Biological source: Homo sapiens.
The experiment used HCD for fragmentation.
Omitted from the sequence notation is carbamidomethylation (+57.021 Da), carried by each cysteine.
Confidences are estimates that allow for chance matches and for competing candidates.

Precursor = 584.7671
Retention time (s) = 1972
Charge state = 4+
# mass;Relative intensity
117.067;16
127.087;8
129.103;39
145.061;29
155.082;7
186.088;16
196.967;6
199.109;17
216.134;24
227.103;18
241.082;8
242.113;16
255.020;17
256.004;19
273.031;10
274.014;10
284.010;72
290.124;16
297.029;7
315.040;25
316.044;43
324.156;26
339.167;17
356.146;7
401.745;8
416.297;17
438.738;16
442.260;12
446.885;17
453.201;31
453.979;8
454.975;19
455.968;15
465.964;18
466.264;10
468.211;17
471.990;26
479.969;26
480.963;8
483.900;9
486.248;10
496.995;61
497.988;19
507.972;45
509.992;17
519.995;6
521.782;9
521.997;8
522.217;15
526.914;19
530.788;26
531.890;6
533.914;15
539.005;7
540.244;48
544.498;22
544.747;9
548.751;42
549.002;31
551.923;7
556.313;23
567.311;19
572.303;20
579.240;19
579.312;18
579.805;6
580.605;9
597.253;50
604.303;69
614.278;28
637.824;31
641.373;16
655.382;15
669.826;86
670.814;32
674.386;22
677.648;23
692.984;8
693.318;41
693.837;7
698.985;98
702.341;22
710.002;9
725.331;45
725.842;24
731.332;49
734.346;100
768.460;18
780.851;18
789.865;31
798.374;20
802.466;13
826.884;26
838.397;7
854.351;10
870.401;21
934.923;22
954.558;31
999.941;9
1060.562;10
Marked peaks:
- 416.30: y3+ +IRK
- 674.39: y5+ +EE
- 401.75: y6++ +K
- 466.26: y7++ +E
- 1060.56: y8+ +E
- 530.79: y8++
- 604.30: y9++ +M(+15.99)
- 669.83: y10++ +M
- 446.89: y10+++
- 734.35: y11++ +E
- 798.37: y12++ +Q
- 826.88: y13++ +G
- 870.40: y14++ +S
- 580.61: y14+++
- 934.92: y15++ +E
- 698.99: y17+++ +PE
- 731.33: y18+++ +P
- 548.75: y18++++
- 145.06: b2+ +SG
- 242.11: b3+ +P
- 339.17: b4+ +P
- 468.21: b5+ +E
- 597.25: b6+ +E
- 129.10: y1-H2O+
- 521.78: y8-H2O++
- 572.30: y9-CH4SO++
- 637.82: y10-CH4SO++
- 725.33: y11-H2O++
- 789.87: y12-NH3++
- 838.40: y14-CH4SO++
- 579.24: b6-H2O+
- 117.07: a2+
- 324.16: internal PPE
- 356.15: internal PEE
- 453.20: internal PPEE
- 549.00: y18++++ 13C
Best hit: SGPPEESGQEMM(+15.99)EEKEEIRK [0.98]
Modifications: oxidation on M12 | Precursor mass error: +3.6 ppm | Explained intensity: 48% | Backbone bonds with an ion: 15 of 19